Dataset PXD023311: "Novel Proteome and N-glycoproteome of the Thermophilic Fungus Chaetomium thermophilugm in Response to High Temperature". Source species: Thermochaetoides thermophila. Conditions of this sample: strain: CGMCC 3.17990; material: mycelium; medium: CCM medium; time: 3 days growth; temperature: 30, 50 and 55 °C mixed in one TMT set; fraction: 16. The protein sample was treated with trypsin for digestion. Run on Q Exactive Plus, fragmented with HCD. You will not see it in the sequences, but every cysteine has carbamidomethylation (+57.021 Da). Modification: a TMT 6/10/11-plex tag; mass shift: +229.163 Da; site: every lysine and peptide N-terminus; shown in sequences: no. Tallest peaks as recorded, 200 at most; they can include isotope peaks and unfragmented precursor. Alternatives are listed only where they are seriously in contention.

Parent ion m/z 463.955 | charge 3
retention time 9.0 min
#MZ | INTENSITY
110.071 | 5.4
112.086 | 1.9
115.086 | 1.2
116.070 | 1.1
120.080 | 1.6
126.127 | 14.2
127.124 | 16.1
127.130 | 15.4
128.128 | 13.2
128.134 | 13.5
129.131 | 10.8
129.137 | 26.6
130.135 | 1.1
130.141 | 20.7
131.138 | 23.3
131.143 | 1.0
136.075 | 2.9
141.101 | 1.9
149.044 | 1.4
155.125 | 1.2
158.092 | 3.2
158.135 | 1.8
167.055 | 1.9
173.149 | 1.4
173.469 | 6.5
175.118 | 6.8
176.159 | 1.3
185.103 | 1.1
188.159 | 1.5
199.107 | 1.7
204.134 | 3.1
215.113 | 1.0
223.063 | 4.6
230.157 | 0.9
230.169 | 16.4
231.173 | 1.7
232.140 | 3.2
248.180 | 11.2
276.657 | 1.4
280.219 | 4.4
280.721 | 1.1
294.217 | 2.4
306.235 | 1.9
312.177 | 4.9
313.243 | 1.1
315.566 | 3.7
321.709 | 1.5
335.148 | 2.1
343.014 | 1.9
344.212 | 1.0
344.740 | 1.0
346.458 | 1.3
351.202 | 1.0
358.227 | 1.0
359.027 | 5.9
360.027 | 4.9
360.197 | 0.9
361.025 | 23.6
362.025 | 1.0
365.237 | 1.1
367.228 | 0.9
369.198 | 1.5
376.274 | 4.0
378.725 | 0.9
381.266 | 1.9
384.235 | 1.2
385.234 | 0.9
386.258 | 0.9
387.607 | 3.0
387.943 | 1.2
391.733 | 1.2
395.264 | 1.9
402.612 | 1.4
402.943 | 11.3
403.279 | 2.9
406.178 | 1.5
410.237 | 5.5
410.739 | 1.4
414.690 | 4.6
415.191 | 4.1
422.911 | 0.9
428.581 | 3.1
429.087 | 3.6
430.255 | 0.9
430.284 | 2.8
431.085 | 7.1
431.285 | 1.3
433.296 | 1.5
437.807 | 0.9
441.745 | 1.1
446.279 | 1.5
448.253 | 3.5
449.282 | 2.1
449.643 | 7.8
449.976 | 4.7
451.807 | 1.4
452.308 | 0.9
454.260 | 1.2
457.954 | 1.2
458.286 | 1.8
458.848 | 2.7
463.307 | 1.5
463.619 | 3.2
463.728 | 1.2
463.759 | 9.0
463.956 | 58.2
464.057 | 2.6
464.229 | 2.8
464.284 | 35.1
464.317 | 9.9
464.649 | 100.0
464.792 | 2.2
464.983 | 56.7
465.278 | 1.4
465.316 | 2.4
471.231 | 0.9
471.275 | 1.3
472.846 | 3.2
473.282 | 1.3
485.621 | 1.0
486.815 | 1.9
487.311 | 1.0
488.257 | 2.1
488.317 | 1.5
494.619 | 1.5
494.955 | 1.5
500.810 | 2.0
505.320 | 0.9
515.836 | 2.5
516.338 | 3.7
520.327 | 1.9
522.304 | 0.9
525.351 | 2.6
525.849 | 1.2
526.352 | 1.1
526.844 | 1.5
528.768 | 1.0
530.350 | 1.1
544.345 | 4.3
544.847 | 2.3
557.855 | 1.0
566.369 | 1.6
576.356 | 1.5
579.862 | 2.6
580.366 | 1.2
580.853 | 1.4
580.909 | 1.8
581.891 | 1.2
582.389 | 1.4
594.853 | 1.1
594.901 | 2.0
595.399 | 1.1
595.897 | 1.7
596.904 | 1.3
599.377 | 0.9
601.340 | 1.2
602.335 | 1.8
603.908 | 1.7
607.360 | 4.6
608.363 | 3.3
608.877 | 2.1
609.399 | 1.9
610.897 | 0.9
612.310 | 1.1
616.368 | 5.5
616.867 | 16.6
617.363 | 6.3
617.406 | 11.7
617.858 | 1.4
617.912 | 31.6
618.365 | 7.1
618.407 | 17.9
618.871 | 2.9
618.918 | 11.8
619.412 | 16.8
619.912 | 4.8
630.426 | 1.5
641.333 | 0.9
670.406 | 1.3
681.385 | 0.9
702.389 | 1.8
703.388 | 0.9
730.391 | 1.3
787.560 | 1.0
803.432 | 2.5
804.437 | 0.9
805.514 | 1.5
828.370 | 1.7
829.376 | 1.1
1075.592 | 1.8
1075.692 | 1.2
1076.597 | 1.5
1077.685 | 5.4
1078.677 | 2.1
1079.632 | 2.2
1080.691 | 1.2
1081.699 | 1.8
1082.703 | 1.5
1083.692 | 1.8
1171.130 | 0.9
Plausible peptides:
1) KTTLQGAGR | 0.90
Modifications: only the fixed ones
Molecular formula: C54[13C]8H110N16[15N]2O17
Calculated mass: 1388.8505 Da
Matched intensity: 30%
Bond coverage: 8 of 8
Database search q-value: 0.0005
Taxon: Chaetomium thermophilum
Order taken from the database: none
Peak identities: 463.956 (parent+++), 129.137 (reporter ion), 131.138 (reporter ion), 130.141 (reporter ion), 230.169 (tag ion), 127.124 (reporter ion), 127.130 (reporter ion), 126.127 (reporter ion), 128.134 (reporter ion), 128.128 (reporter ion), 129.131 (reporter ion), 175.118 (y1+), 544.345 (b6++), 158.092 (y1-NH3+), 232.140 (y2+), 579.862 (b7++), 515.836 (b5++), 803.432 (y8+), 294.217 (b1++), 544.847 (b6++ isotope), 488.257 (y5+), 112.086 (immonium R-NH3), 395.264 (b3++), 702.389 (y7+), 458.286 (parent-NH3+++), 231.173 (tag ion isotope), 451.807 (b4++), 580.366 (b7++ isotope), 601.340 (y6+), 457.954 (parent-H2O+++), 130.135 (reporter ion), 344.740 (b2++), 131.143 (reporter ion), 215.113 (y2-NH3+), 471.231 (y5-NH3+), 452.308 (b4++ isotope), 386.258 (b3-H2O++), 804.437 (y8+ isotope), 703.388 (y7+ isotope), 360.197 (y4+)